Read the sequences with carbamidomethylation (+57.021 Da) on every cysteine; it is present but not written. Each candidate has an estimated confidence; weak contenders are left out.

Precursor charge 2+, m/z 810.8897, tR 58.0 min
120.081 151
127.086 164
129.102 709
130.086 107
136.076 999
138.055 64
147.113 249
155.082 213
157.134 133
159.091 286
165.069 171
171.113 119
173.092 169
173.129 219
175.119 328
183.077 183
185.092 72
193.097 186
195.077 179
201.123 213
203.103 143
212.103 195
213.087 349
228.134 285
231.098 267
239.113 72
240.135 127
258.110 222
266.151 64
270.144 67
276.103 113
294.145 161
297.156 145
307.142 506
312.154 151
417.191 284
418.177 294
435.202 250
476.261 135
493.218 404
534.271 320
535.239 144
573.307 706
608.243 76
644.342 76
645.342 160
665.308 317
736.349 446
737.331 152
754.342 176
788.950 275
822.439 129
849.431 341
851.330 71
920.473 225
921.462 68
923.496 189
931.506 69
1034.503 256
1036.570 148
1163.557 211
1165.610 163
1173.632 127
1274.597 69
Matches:
1) ETVQENALAMVQCK (confidence 0.99)
Modifications: only the fixed ones
Theoretical neutral mass: 1619.7647 Da
Precursor mass error: +0.1 ppm
Source protein: ATPase V1 complex subunit H C-terminal domain-containing protein (DPMN_183171, A0A9D4I3D5)
Protein's organism: Dreissena polymorpha
Observed mass: 1619.765 Da
Fragment ions: 129.102 y1-H2O+ | 307.142 y2+ | 736.349 y6+ | 213.087 b2-H2O+ | 849.431 y7+ | 534.271 y4+ | 665.308 y5+ | 418.177 y3-NH3+ | 417.191 y3-H2O+ | 231.098 b2+ | 1034.503 y9+ | 435.202 y3+ | 147.113 y1+ | 920.473 y8+ | 1163.557 y10+ | 754.342 b7-H2O+ | 312.154 b3-H2O+ | 203.103 a2+ | 130.086 y1-NH3+ | 1274.597 y11-NH3+

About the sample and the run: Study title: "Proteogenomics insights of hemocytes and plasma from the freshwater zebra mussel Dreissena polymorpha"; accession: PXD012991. Sample: Dreissena polymorpha. Peptides were produced with trypsin as the protease. Instrument: Q Exactive.